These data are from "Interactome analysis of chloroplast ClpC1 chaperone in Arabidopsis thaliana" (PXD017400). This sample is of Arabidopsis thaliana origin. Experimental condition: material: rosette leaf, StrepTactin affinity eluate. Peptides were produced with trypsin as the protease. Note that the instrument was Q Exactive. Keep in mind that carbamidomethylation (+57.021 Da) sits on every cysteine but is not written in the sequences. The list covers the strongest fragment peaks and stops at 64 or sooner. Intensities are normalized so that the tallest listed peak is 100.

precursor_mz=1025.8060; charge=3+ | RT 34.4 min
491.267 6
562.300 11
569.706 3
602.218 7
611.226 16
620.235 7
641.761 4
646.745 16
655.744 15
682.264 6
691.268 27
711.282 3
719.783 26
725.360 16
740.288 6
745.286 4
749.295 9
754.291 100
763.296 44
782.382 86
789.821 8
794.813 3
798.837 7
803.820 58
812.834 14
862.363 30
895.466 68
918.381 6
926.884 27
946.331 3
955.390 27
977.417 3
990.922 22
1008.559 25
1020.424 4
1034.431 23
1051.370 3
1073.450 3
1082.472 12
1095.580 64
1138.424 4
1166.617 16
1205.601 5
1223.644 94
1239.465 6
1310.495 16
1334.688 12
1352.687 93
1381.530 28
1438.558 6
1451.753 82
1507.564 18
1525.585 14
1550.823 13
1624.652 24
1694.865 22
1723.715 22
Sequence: DDDGHGT[+27.9949]HTSSTAAGSVVEGASLLGYASGTAR 20%; alternatively DDDGHGTHT[+27.9949]SSTAAGSVVEGASLLGYASGTAR 20%; alternatively [+27.9949]-DDDGHGTHTSSTAAGSVVEGASLLGYASGTAR 20%; alternatively DDDGHGTHTS[+27.9949]STAAGSVVEGASLLGYASGTAR 10%; alternatively something else 30%
These differ only in where the modification sits.
Precursor neutral mass: 3074.396 Da
Assigned peaks, assuming the first:
491.267 y5
562.300 y6
569.706 b11++
611.226 b12-H2O++
620.235 b12++
646.745 b13-H2O++
655.744 b13++
682.264 b14-H2O++
691.268 b14++
719.783 b15++
725.360 y7
754.291 b16-H2O++
763.296 b16++
782.382 y8
803.820 b17-H2O++
812.834 b17++
862.363 b18++
895.466 y9
926.884 b19++
946.331 b9-H2O
955.390 b20++
990.922 b21++
1008.559 y10
1034.431 b22++
1051.370 b10
1095.580 y11
1138.424 b11
1166.617 y12
1223.644 y13
1239.465 b12
1310.495 b13
1334.688 y14-H2O
1352.687 y14
1381.530 b14
1438.558 b15
1451.753 y15
1507.564 b16-H2O
1525.585 b16
1550.823 y16
1624.652 b17
1694.865 y18
1723.715 b18